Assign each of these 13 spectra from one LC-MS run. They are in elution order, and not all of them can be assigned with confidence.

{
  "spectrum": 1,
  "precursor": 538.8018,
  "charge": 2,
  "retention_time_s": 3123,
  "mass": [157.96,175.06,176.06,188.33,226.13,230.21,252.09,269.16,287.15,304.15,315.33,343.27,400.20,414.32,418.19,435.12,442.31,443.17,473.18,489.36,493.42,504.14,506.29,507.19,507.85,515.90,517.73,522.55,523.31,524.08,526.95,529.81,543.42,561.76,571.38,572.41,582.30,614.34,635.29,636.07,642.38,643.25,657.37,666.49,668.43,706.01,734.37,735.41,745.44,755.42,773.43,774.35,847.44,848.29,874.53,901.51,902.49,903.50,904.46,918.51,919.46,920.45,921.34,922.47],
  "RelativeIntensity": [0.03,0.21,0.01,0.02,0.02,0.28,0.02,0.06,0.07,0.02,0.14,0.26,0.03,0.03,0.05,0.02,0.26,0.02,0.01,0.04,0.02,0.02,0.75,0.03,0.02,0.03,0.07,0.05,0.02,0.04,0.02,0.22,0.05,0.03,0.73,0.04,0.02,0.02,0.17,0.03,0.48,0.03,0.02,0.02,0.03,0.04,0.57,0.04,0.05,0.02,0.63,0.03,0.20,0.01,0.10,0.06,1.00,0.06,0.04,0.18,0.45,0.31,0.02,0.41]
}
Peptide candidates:
- (tmt)-IVEAMER, probability 99%
Mods: a TMT 6/10/11-plex tag on the N-terminus
Chemical formula: C43[13C]4H82N11[15N]O14S
Measured neutral mass: 1075.589 Da
Cleavage: one end was not made by the enzyme
Order not shown by the fragments: none
Annotation:
mz,ion
175.06,y1 +R
304.15,y2 +E
506.29,y4 +AM
635.29,y5 +E
734.37,y6 +V
343.27,b1 +(tmt)-I
442.31,b2 +V
571.38,b3 +E
642.38,b4 +A
773.43,b5 +M
902.49,b6 +E
287.15,y2-NH3
418.19,y3-NH3
755.42,b5-H2O
315.33,a1
414.32,a2
543.42,a3
745.44,a5
874.53,a6
529.81,precursor-H2O++
443.17,b2 M+1
507.19,y4 M+1
572.41,b3 M+1
643.25,b4 M+1
735.41,y6 M+1
774.35,b5 M+1
903.50,b6 M+1

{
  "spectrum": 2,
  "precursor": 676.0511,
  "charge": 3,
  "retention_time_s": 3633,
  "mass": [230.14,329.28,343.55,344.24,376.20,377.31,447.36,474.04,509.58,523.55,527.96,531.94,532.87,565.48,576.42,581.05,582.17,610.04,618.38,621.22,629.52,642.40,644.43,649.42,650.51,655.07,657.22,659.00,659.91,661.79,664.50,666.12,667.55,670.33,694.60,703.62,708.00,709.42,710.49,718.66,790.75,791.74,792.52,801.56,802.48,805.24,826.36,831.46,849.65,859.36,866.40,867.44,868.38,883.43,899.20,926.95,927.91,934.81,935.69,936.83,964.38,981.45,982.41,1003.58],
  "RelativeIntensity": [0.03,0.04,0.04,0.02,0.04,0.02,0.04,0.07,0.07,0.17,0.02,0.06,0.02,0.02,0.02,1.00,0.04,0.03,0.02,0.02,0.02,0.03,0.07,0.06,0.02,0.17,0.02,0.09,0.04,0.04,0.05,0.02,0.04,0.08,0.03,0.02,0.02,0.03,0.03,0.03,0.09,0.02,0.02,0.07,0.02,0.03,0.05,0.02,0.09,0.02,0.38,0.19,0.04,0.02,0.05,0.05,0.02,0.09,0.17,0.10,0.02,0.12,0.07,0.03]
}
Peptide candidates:
- (tmt)-VK(tmt)PYVN(deam)GTSPVYSR, probability 98%
Mods: a TMT 6/10/11-plex tag on the N-terminus, a TMT 6/10/11-plex tag on K2 and deamidation on N6
Chemical formula: C87[13C]8H150N20[15N]2O26
Measured neutral mass: 2025.131 Da
Order not shown by the fragments: K2-V5, G7-S9, P10-V11, Y12-R14
Annotation:
mz,ion
621.22,y5
866.40,y8 +GTS
981.45,y9 +N(deam)
849.65,y13++
329.28,b1 +(tmt)-V
523.55,b5++
581.05,b6++ +N(deam)
801.56,b11++
867.44,y8 M+1
982.41,y9 M+1

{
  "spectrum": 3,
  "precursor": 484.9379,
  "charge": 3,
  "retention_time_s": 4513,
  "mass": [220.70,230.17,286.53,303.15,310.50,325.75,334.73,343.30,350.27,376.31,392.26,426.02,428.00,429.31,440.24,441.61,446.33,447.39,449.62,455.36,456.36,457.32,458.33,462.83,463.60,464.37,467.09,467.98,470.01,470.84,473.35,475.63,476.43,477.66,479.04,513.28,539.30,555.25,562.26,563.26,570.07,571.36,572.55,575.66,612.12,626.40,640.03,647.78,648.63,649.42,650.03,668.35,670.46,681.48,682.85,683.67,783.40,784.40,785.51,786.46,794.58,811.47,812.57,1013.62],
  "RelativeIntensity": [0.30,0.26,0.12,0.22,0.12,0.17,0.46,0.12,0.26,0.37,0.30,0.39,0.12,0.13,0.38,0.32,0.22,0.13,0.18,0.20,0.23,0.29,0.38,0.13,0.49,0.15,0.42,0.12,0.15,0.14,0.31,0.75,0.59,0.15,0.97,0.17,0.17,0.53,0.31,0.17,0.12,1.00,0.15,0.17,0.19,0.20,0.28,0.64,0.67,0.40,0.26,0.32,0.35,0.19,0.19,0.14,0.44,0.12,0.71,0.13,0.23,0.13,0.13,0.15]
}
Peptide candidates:
- (tmt)-DLLVDLDHQR, probability 99%
Mods: a TMT 6/10/11-plex tag on the N-terminus
Chemical formula: C60[13C]4H106N17[15N]O20
Measured neutral mass: 1451.792 Da
Cleavage: one end was not made by the enzyme
Order not shown by the fragments: D1-L2
Annotation:
mz,ion
303.15,y2 +QR
440.24,y3 +H
555.25,y4 +D
668.35,y5 +L
334.73,y5++
783.40,y6 +D
392.26,y6++
441.61,y7++ +V
458.33,b2 +(tmt)-DL
571.36,b3 +L
670.46,b4 +V
785.51,b5 +D
1013.62,b7 +LD
640.03,b9++ +HQ
479.04,precursor-H2O+++
572.55,b3 M+1
784.40,y6 M+1
786.46,b5 M+1

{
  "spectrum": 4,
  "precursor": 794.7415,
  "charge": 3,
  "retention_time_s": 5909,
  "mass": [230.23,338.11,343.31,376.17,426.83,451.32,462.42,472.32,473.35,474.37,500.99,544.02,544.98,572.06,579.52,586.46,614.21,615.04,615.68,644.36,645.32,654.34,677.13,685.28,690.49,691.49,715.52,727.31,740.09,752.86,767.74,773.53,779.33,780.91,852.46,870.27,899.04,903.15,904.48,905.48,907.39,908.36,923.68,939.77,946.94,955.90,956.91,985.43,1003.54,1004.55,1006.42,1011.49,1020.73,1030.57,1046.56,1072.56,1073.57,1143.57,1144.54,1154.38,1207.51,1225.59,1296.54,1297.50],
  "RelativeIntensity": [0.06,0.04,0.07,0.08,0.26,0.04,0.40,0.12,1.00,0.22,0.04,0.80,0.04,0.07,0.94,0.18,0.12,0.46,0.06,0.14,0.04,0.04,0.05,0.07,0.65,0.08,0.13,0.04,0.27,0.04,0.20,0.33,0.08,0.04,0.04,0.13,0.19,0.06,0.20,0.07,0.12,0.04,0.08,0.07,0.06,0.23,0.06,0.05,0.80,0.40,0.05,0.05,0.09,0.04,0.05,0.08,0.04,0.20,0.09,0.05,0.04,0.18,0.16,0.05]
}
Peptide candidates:
- (tmt)-IEGDM(ox)IVC(triox)AAYAHELPK(tmt), probability 90%
Mods: a TMT 6/10/11-plex tag on the N-terminus, oxidation on M5, trioxidation on C8 and a TMT 6/10/11-plex tag on K17
Chemical formula: C98[13C]8H170N22[15N]2O33S2
Measured neutral mass: 2381.203 Da
Order not shown by the fragments: G3-D4, M5-I6
Annotation:
mz,ion
376.17,y1 +K(tmt)
473.35,y2 +P
586.46,y3 +L
715.52,y4 +E
852.46,y5 +H
426.83,y5++
923.68,y6 +A
462.42,y6++
544.02,y7++ +Y
579.52,y8++ +A
615.04,y9++ +A
690.49,y10++ +C(triox)
740.09,y11++ +V
870.27,y13++ +M(ox)I
1020.73,y16++ +EGD
343.31,b1 +(tmt)-I
472.32,b2 +E
644.36,b4 +GD
904.48,b6 +M(ox)I
1003.54,b7 +V
1225.59,b9 +C(triox)A
1296.54,b10 +A
899.04,b14++
1011.49,y16-H2O++
955.90,y15++ or b15++
474.37,y2 M+1
645.32,b4 M+1
1004.55,b7 M+1
1297.50,b10 M+1

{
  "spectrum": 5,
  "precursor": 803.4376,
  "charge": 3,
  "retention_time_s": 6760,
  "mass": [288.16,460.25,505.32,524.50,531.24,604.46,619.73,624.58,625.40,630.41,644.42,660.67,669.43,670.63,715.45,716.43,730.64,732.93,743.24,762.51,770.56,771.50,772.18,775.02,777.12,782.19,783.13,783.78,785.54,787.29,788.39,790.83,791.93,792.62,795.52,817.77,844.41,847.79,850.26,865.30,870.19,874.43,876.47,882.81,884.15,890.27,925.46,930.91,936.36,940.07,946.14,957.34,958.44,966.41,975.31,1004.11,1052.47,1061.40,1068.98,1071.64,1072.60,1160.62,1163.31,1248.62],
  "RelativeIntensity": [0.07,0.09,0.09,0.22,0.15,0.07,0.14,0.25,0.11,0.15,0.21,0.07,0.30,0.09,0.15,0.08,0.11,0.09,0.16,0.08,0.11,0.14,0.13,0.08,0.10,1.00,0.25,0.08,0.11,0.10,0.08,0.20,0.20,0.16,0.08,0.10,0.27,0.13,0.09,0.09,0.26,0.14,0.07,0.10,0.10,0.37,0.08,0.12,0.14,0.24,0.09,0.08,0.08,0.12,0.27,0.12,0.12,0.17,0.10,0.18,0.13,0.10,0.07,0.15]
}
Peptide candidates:
- NGTK(tmt)PPLDADVNLEAIAGDLR, probability 99%
Mods: a TMT 6/10/11-plex tag on K4
Chemical formula: C101[13C]4H175N28[15N]O35
Measured neutral mass: 2407.291 Da
Order not shown by the fragments: N1-K4, P5-V11, N12-L13, G18-D19, L20-R21
Annotation:
mz,ion
288.16,y2 +LR
460.25,y4 +GD
531.24,y5 +A
644.42,y6 +I
715.45,y7 +A
844.41,y8 +E
1071.64,y10 +NL
890.27,y17++
630.41,b4
669.43,b11++
847.79,b14++ +NLE
975.31,b17++ +AIA
1061.40,b19++ +GD
716.43,y7 M+1
1072.60,y10 M+1

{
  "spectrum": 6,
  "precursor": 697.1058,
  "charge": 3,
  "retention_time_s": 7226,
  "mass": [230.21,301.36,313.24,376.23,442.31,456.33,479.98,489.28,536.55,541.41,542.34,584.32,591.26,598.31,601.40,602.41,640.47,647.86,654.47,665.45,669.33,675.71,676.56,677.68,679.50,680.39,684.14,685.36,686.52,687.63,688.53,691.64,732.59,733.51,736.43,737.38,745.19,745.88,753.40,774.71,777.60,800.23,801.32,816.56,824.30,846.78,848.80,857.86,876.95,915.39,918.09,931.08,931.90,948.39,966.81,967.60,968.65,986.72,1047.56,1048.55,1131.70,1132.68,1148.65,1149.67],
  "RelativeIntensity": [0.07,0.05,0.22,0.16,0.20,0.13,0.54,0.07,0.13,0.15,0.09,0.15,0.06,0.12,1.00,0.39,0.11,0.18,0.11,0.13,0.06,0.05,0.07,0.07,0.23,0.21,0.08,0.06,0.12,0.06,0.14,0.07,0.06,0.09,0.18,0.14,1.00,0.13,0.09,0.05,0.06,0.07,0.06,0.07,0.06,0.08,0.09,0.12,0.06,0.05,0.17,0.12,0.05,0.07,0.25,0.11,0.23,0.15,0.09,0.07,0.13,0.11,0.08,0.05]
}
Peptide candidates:
- (tmt)-LVVVLC(triox)NLK(tmt)PQK(tmt), probability 85%
- something else, probability 15%
Mods: a TMT 6/10/11-plex tag on the N-terminus, trioxidation on C6, a TMT 6/10/11-plex tag on K9 and a TMT 6/10/11-plex tag on K12
Chemical formula: C86[13C]12H172N19[15N]3O24S
Measured neutral mass: 2088.296 Da
Order not shown by the fragments: L1-V2, L5-N7, P10-Q11
Annotation:
mz,ion
376.23,y1 +K(tmt)
601.40,y3 +PQ
301.36,y3++
479.98,y4++ +K(tmt)
536.55,y5++ +L
442.31,b2 +(tmt)-LV
541.41,b3 +V
640.47,b4 +V
1131.70,b8
745.19,b9++ +K(tmt)
857.86,b11++ +PQ
602.41,y3 M+1
1132.68,b8 M+1

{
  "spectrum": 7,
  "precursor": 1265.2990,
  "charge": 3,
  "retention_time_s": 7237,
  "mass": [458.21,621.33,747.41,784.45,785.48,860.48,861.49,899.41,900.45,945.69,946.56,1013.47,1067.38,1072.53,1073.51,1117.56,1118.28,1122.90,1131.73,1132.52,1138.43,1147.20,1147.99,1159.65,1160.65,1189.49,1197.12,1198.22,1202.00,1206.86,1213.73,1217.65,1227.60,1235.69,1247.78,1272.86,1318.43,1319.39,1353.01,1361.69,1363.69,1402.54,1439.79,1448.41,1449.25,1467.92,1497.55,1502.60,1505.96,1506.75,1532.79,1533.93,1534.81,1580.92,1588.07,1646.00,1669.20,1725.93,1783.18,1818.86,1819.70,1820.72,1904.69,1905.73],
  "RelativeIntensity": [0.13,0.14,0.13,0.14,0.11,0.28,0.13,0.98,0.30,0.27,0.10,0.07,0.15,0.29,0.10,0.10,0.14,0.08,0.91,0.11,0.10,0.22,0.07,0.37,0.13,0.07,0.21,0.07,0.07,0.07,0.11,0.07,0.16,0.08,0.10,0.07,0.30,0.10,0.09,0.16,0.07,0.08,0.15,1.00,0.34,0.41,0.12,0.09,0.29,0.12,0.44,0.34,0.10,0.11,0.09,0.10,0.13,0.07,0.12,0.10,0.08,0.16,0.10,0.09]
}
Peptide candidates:
- (tmt)-DIYYN(deam)NMEEVC(cam)GGEK(tmt)PYLSPDILEEK(tmt), probability 95%
- (tmt)-DIYYNN(deam)MEEVC(cam)GGEK(tmt)PYLSPDILEEK(tmt), probability 5%
Mods: a TMT 6/10/11-plex tag on the N-terminus, deamidation on N5, carbamidomethylation on C11, a TMT 6/10/11-plex tag on K15 and a TMT 6/10/11-plex tag on K26
Chemical formula: C160[13C]12H264N33[15N]3O55S2
Measured neutral mass: 3792.875 Da
Order not shown by the fragments: D1-I2, M7-E9, G12-E14, P16-Y17, P20-D21, E24-K26
Annotation (best match):
mz,ion
747.41,y4
860.48,y5 +I
1072.53,y7 +PD
1159.65,y8 +S
1272.86,y9 +L
1532.79,y11 +PY
945.69,y12++ +K(tmt)
1067.38,y15++ +GGE
1147.20,y16++ +C(cam)
1197.12,y17++ +V
1448.41,y21++
1505.96,y22++ +N(deam)
1669.20,y24++ +YY
458.21,b2 +(tmt)-DI
621.33,b3 +Y
784.45,b4 +Y
899.41,b5 +N(deam)
1013.47,b6 +N
1402.54,b9 +MEE
1904.69,b14
1131.73,b15++ +K(tmt)
1318.43,b18++ +PYL
1361.69,b19++ +S
1467.92,b21++ +PD
1580.92,b23++ +IL
861.49,y5 M+1
900.45,b5 M+1
1073.51,y7 M+1
1160.65,y8 M+1
1533.93,y11 M+1
1905.73,b14 M+1

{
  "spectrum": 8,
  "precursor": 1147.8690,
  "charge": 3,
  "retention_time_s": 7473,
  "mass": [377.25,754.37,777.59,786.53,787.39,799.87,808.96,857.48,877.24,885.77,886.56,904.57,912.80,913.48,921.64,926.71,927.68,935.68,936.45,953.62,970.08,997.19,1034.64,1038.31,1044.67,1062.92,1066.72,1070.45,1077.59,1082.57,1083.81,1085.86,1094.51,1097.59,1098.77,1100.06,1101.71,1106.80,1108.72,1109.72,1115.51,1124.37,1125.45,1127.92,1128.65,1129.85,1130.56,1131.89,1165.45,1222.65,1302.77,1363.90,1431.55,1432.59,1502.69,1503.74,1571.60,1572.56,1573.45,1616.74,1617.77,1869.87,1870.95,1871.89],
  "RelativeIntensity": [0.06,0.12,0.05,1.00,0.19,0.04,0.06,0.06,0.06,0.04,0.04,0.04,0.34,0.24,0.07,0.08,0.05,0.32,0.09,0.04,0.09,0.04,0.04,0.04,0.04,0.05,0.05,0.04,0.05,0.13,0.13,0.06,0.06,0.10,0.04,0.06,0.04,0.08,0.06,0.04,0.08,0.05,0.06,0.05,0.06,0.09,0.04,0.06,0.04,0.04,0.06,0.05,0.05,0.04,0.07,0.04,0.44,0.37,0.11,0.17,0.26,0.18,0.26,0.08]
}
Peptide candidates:
- (tmt)-FPPLGGGGGIGYEANPGVPPATM(ox)SGSMMGSDMR via the M+1 peak, probability 30%
- (tmt)-FPPLGGGGGIGYEANPGVPPATMSGSM(ox)MGSDMR via the M+1 peak, probability 20%
- (tmt)-FPPLGGGGGIGYEANPGVPPATMSGSMM(ox)GSDMR via the M+1 peak, probability 20%
- (tmt)-FPPLGGGGGIGYEANPGVPPATMSGSMMGSDM(ox)R via the M+1 peak, probability 20%
Measured neutral mass: 3440.585 Da (M+1 peak)
Annotation (best match):
mz,ion
1571.60,y15
786.53,y15++
912.80,y18++ +PGV
970.08,y19++ +N
377.25,b1 +(tmt)-F
1082.57,b10
1302.77,b12 +GY
1431.55,b13 +E
1502.69,b14 +A
1616.74,b15 +N
857.48,b16++ +P
1869.87,b18 +GV
935.68,b18++
926.71,b18-H2O++
1432.59,b13 M+1
1503.74,b14 M+1
1572.56,y15 M+1
1870.95,b18 M+1

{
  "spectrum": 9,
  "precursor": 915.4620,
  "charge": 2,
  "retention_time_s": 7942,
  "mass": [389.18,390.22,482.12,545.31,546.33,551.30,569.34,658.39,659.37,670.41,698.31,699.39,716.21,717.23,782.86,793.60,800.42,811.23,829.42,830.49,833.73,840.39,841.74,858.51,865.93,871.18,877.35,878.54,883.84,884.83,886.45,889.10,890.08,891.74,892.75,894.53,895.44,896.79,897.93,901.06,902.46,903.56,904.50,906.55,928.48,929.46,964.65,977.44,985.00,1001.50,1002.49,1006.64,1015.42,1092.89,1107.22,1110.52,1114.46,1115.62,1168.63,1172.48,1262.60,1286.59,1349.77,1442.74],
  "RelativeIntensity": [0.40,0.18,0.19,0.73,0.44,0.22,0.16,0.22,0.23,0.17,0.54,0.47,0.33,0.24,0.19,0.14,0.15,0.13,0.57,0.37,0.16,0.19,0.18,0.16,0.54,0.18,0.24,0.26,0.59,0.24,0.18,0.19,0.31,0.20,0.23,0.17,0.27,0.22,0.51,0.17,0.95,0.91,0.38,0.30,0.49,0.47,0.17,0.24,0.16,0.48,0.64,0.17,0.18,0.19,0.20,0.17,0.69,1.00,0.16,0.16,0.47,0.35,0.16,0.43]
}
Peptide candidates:
- (tmt)-C(triox)TSFLVDELGVVDR, probability 85%
- something else, probability 15%
Mods: a TMT 6/10/11-plex tag on the N-terminus and trioxidation on C1
Chemical formula: C75[13C]4H129N18[15N]O28S
Measured neutral mass: 1828.909 Da
Order not shown by the fragments: C1-T2, D7-E8, G10-V11, V12-R14
Annotation:
mz,ion
389.18,y3 +VDR
545.31,y5 +GV
658.39,y6 +L
902.46,y8 +DE
1001.50,y9 +V
1114.46,y10 +L
482.12,b2 +(tmt)-C(triox)T
569.34,b3 +S
716.21,b4 +F
829.42,b5 +L
928.48,b6 +V
1172.48,b8 +DE
551.30,b3-H2O
698.31,b4-H2O
906.55,precursor-H2O++
830.49,b5 M+1

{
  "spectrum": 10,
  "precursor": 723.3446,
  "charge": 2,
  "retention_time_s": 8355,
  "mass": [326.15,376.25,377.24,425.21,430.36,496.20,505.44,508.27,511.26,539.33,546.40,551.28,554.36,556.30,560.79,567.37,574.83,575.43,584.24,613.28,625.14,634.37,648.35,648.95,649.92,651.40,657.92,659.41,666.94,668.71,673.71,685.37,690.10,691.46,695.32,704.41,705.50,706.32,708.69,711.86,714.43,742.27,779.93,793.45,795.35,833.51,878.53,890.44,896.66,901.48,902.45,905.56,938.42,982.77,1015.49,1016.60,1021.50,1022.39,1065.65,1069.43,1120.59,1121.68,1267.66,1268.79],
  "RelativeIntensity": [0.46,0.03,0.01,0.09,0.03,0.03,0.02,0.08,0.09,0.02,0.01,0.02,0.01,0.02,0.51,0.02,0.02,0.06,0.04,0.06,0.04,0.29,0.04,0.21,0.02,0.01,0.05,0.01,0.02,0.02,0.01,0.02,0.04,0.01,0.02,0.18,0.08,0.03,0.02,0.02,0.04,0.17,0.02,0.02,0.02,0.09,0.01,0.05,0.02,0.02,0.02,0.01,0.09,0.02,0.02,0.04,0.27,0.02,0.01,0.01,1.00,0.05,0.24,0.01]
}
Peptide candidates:
- (tmt)-FMPVEGMVFC(cam), probability 99%
Mods: a TMT 6/10/11-plex tag on the N-terminus and carbamidomethylation on C10
Chemical formula: C63[13C]4H101N12[15N]O16S3
Measured neutral mass: 1444.675 Da
Cleavage: one end was not made by the enzyme
Order not shown by the fragments: F1-M2, P3-V4
Annotation:
mz,ion
326.15,y2 +FC(cam)
425.21,y3 +V
613.28,y5 +GM
742.27,y6 +E
938.42,y8 +PV
508.27,b2 +(tmt)-FM
704.41,b4 +PV
833.51,b5 +E
890.44,b6 +G
1021.50,b7 +M
1120.59,b8 +V
1267.66,b9 +F
714.43,precursor-H2O++
705.50,b4 M+1
1022.39,b7 M+1
1121.68,b8 M+1
1268.79,b9 M+1

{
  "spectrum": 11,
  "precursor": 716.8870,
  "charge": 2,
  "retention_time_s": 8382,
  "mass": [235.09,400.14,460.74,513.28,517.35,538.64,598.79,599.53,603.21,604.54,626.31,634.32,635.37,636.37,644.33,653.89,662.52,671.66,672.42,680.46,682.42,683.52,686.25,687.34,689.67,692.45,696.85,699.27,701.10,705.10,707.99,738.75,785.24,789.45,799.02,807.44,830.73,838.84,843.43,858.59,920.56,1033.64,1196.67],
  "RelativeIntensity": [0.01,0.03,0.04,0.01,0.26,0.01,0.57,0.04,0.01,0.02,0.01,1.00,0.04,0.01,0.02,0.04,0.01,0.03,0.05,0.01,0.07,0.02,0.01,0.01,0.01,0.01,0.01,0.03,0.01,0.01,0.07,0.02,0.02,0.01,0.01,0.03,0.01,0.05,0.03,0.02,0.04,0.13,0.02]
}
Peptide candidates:
- (tmt)-GNTAAYLLYAF, probability 90%
Mods: a TMT 6/10/11-plex tag on the N-terminus
Chemical formula: C66[13C]4H102N13[15N]O18
Measured neutral mass: 1431.759 Da
Cleavage: one end was not made by the enzyme
Order not shown by the fragments: G1-A5, A10-F11
Annotation:
mz,ion
400.14,y3 +YAF
513.28,y4 +L
644.33,b5
807.44,b6 +Y
920.56,b7 +L
1033.64,b8 +L
1196.67,b9 +Y
843.43,y7-NH3
707.99,precursor-H2O++

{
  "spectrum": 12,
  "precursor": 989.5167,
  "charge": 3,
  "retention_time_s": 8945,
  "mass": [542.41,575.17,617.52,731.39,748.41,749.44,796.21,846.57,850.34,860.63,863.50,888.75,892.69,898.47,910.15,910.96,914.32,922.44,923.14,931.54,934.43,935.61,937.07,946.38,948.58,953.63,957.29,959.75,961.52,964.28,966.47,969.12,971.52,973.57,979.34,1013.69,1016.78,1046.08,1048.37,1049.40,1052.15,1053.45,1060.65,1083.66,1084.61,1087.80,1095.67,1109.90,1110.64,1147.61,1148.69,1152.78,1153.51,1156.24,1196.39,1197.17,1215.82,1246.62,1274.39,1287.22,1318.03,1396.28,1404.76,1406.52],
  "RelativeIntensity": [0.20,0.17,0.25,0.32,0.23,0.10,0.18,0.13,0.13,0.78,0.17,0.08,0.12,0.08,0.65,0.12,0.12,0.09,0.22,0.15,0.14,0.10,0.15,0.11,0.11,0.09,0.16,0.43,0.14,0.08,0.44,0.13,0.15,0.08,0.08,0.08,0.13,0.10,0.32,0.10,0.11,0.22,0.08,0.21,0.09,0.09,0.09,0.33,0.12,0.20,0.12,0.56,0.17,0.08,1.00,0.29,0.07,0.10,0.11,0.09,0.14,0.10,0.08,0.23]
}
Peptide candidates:
- (tmt)-FWK(tmt)PSEVEEEVVNADISEMLR via the M+1 peak, probability 99%
Mods: a TMT 6/10/11-plex tag on the N-terminus and a TMT 6/10/11-plex tag on K3
Chemical formula: C127[13C]8H211N29[15N]2O41S
Measured neutral mass: 2965.528 Da (M+1 peak)
Order not shown by the fragments: F1-S5, V7-E10, I16-E18, M19-L20
Annotation:
mz,ion
748.41,y6
863.50,y7 +D
934.43,y8 +A
1048.37,y9 +N
1147.61,y10 +V
1246.62,y11 +V
931.54,y16++
617.52,b6++
860.63,b10++
910.15,b11++ +V
959.75,b12++ +V
1016.78,b13++ +N
1052.15,b14++ +A
1109.90,b15++ +D
1274.39,b18++ +ISE
1396.28,b20++ +ML
1215.82,b6-H2O
892.69,a3
731.39,b8++ or y6-NH3
749.44,y6 M+1
935.61,y8 M+1
1049.40,y9 M+1
1148.69,y10 M+1

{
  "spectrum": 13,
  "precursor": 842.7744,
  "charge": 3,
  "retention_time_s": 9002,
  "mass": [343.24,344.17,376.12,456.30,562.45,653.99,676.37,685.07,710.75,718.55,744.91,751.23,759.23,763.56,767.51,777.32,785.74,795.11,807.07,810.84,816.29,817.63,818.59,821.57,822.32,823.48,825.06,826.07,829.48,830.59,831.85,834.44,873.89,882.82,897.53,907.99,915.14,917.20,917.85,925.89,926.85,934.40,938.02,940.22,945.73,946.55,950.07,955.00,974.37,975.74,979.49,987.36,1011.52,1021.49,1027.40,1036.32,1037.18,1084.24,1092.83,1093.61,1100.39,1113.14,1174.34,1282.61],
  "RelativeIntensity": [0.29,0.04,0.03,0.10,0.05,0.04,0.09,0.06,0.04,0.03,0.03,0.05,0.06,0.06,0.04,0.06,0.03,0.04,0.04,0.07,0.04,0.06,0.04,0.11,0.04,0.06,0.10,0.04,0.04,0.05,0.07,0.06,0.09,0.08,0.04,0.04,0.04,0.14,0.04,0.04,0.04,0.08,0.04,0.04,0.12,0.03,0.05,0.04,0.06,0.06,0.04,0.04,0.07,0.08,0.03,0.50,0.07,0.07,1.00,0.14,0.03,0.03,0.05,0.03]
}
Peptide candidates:
- (tmt)-PTINELLNDEFFTSGYIPAR, probability 90%
Mods: a TMT 6/10/11-plex tag on the N-terminus
Chemical formula: C113[13C]4H177N26[15N]O35
Measured neutral mass: 2525.301 Da
Order not shown by the fragments: P1-L6, L7-F11, F12-S14, G15-Y16, P18-R20
Annotation:
mz,ion
343.24,y3 +PAR
456.30,y4 +I
676.37,y6 +GY
1011.52,y9 +FTS
897.53,b6
1036.32,b16++
1092.83,b17++ +I
917.20,b14-H2O++
945.73,b15-H2O++
873.89,b13-H2O++ or b13-NH3++

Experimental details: This one is from Homo sapiens. Experimental condition: fraction: 18. Proteins were proteolysed with trypsin. The spectra come from Orbitrap Fusion Lumos, and fragmentation was by CID. Fragments were measured at unit resolution, so match them within 0.5 m/z.